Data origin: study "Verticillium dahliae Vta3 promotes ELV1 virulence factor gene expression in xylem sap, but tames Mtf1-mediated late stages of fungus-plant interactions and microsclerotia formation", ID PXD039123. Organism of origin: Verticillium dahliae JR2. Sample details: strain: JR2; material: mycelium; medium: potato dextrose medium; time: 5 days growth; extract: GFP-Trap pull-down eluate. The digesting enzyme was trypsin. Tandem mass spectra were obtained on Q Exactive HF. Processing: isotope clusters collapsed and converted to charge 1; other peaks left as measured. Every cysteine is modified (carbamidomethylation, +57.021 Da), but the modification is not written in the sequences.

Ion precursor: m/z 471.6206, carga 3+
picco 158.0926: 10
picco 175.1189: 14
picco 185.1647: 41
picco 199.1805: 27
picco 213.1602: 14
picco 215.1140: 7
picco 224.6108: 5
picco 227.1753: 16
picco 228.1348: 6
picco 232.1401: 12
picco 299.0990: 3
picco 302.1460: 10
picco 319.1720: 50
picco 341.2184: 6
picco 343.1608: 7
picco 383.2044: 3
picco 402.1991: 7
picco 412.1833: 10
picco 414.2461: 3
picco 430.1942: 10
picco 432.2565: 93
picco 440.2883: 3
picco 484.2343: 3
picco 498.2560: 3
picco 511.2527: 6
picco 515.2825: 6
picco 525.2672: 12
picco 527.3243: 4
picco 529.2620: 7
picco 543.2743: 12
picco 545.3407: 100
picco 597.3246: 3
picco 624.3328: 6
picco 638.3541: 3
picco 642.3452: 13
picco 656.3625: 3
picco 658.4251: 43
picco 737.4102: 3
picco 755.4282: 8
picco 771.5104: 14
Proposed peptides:
* VLSDGGLLILLSGR [99%]
Modified residues: none
Elemental formula: C63H113N17O19
Calculated monoisotopic mass: 1411.8399 Da
Error: +0.1 ppm
Share of listed intensity explained: 85%
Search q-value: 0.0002
Neutral mass: 1411.840 Da
Stretches of unproven order: V1-L2, S3-G6
Peak annotations: 158.0926 is y1-NH3, 175.1189 is y1, 185.1647 is a2, 199.1805 is internal LL-CO, 213.1602 is b2, 215.1140 is y2-NH3, 227.1753 is internal LL, 228.1348 is internal GGL, 232.1401 is y2, 302.1460 is y3-NH3, 319.1720 is y3, 341.2184 is internal GGLL, 343.1608 is internal DGGL, 414.2461 is y4-H2O, 432.2565 is y4, 511.2527 is b6-H2O, 527.3243 is y5-H2O, 529.2620 is b6, 545.3407 is y5, 624.3328 is b7-H2O, 642.3452 is b7, 658.4251 is y6, 755.4282 is b8, 771.5104 is y7